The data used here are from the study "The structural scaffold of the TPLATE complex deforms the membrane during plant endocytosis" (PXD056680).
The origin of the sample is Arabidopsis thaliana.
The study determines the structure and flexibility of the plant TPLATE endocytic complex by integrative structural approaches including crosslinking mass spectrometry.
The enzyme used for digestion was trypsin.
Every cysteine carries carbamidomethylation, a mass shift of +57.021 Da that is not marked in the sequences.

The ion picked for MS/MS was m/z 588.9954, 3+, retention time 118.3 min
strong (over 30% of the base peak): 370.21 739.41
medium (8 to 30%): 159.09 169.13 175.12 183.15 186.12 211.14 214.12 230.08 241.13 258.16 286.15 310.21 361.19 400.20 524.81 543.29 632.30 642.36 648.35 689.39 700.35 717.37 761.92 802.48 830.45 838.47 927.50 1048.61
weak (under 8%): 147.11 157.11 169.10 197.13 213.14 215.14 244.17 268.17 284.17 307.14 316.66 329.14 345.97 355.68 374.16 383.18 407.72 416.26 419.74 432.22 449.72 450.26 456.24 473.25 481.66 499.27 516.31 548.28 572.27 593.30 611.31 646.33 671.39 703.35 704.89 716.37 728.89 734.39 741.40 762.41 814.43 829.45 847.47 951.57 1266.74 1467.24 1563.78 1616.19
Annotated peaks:
| m/z | ion |
|---|---|
| 147.11 | y1 +K |
| 284.17 | y2 +H |
| 543.29 | y5 +AST |
| 642.36 | y6 +V |
| 739.41 | y7 +P |
| 370.21 | y7^2+ |
| 838.47 | y8 +V |
| 419.74 | y8^2+ |
| 951.57 | y9 +I |
| 1048.61 | y10 +P |
| 524.81 | y10^2+ |
| 286.15 | b2 +WV |
| 400.20 | b3 +N |
| 499.27 | b4 +V |
| 646.33 | b5 +F |
| 717.37 | b6 +A |
| 814.43 | b7 +P |
| 927.50 | b8 +I |
| 700.35 | b6-NH3 |
| 258.16 | a2 |
| 169.10 | int(AP) |
| 169.13 | int(VP-CO) |
| 183.15 | int(PI-CO) |
| 186.12 | int(VN-CO) |
| 197.13 | int(VP) |
| 211.14 | int(PI) |
| 214.12 | int(VN) |
| 268.17 | int(PVA) |
| 310.21 | int(PIV) |
| 361.19 | int(NVF) |
| 432.22 | int(NVFA) |
| 593.30 | int(PVASTH) |
| 159.09 | imm(W) |
Likeliest peptide: WVNVFAPIVPVASTHK, 90%
Modifications: none; Calculated mass: 1763.9723 Da; Precursor mass error: -4.5 ppm; Bond coverage: 12 of 15; Precursor neutral mass: 1763.964 Da; Stretches of unproven order: W1-V2, A12-T14